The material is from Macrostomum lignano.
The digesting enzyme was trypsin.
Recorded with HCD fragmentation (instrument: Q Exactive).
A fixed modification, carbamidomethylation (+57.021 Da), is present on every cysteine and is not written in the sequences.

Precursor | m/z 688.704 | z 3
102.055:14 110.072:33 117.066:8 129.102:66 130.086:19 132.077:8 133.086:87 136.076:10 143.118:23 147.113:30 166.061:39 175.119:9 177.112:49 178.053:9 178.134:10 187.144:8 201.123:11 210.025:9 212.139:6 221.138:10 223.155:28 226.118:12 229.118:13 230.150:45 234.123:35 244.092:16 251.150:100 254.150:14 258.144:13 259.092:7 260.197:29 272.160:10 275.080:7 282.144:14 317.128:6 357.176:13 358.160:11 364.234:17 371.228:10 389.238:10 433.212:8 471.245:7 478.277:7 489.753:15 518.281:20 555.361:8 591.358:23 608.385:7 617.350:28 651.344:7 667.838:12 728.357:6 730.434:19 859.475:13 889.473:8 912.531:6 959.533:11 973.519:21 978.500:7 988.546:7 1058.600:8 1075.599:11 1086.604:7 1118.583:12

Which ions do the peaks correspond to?
y1: 147.113
y2: 260.197
y3: 389.238
y4: 518.281
y5: 617.350
y6: 730.434
y7: 859.475
y8: 973.519
y9: 1086.604
b2: 251.150
b3: 364.234
b4: 478.277
b8: 978.500
b8^2: 489.753
b11^2: 667.838
y1-H2O: 129.102
y1-NH3: 130.086
y3-H2O: 371.228
a2: 223.155
internal QDL: 357.176
internal VEE: 358.160
internal EIVE: 471.245
E immonium: 102.055
H immonium: 110.072

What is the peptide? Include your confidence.
LHLNKEQDLNEIVEELK, confident

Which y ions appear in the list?
y1, y2, y3, y4, y5, y6, y7, y8 and y9.

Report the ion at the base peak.
m/z 251.150 is assigned as b2, that is, the first 2 residues (LH), charge 1+.